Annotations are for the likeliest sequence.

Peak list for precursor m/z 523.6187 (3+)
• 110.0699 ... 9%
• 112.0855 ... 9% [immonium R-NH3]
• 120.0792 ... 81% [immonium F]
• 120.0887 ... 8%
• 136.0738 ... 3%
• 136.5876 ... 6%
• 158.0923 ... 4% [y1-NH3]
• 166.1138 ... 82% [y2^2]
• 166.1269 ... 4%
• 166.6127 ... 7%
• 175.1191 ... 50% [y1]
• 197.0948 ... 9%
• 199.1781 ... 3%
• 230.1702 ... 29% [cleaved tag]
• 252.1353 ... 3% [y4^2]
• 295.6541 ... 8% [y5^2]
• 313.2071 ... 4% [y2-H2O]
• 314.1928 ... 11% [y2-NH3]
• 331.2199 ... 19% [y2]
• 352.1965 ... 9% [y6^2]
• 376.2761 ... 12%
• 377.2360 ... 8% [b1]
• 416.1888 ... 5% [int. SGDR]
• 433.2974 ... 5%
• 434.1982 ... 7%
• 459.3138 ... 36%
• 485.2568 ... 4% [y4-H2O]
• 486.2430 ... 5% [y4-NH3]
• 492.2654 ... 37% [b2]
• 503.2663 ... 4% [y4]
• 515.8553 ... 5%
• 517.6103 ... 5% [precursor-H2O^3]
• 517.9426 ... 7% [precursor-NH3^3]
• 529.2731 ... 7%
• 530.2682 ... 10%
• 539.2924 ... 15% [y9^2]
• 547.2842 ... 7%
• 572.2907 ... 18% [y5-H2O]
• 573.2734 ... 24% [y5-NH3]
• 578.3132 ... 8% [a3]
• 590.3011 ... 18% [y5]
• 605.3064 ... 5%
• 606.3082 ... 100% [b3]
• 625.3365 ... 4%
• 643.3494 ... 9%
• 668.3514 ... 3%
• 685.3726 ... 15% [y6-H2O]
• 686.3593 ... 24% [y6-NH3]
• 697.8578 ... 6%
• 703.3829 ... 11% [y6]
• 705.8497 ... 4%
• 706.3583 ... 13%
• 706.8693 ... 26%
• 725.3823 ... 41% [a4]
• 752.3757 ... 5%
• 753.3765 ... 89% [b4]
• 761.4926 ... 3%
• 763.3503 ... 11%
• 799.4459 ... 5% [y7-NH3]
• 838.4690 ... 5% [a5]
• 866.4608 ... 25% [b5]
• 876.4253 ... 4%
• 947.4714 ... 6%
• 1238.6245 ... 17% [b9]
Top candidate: [TMT6plex]-FDNFIISGDRR
Estimated confidence: 99%
Modifications: a TMT 6/10/11-plex tag on the N-terminus | Elemental formula: C67[13C]4H110N19[15N]O20 | Calculated monoisotopic mass: 1567.8310 Da | Precursor mass error: +2.1 ppm | Explained intensity: 77% | Bonds covered: 9 of 10 | Protein's organism: Mus musculus | Specificity: one end was not made by the enzyme | Order taken from the database: G8-D9

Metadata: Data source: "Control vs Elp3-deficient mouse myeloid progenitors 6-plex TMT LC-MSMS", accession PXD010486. Source organism: Mus musculus. Sample details: material: bone marrow myeloid progenitor cells (Lineage- Sca1- Kit+); genotypes mixed: control (Elp3 floxed) and Elp3-deficient (Elp3 floxed vav-iCre), 3 each. Digestion protease: trypsin. MS/MS acquired on Q Exactive.